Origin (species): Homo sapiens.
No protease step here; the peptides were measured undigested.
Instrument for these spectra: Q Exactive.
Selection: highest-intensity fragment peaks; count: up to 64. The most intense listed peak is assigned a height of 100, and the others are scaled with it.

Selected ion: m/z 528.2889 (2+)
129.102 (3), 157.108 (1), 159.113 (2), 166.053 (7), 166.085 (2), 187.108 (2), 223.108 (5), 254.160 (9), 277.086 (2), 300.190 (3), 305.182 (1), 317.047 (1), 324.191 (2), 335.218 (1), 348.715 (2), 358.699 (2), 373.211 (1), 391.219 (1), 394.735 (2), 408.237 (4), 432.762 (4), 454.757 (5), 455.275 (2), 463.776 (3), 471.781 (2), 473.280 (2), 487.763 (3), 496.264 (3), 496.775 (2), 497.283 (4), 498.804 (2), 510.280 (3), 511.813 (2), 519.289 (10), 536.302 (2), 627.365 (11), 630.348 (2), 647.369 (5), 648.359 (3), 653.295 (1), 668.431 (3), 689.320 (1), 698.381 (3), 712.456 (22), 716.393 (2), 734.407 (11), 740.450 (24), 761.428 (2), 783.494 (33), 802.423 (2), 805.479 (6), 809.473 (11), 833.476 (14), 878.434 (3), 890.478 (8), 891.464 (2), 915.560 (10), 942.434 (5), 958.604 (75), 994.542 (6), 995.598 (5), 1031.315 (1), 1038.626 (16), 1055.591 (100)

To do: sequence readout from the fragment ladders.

The precursor is at m/z 528.2889, its charge is 2+, and its neutral mass is 1054.563 Da.

y series | from C-terminus | start H2O + H+ (19.018):
y1 166.085: +147.067 = F
y2 223.108: +57.023 = G
y? 802.423: +579.315 = residues not identified by this step
Remainder from the last y ion to MH+: 253.15 = a mass that would fit P + R

The b-ion series, read from the N-terminus, with a start of 1.007 (one proton):
b2 254.160: +253.153 = a mass that would fit P + R
b3 391.219: +137.059 = H
b4 519.289: +128.070 = Q
b5 647.369: +128.080 = K
b6 734.407: +87.038 = S
b7 833.476: +99.069 = V
b8 890.478: +57.002 = G
Remainder from the last b ion to MH+ minus water: 147.08 = F

So far the sequence reads [253.153]HQKSVGF, with masses in place of the unread parts.

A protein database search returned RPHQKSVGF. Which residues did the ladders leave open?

253.153 Da is RP, whose residues add up to 253.154.
Its calculated mass is 1054.567 Da, and the precursor gives 1054.563.

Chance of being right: 0.99
What each peak is: 166.09 y1, 223.11 y2, 802.42 y7, 254.16 b2, 391.22 b3, 519.29 b4, 647.37 b5, 324.19 b5^2, 734.41 b6, 833.48 b7, 890.48 b8, 373.21 b3-H2O, 630.35 b5-NH3, 716.39 b6-H2O, 358.70 b6-H2O^2, 408.24 b7-H2O^2, 805.48 a7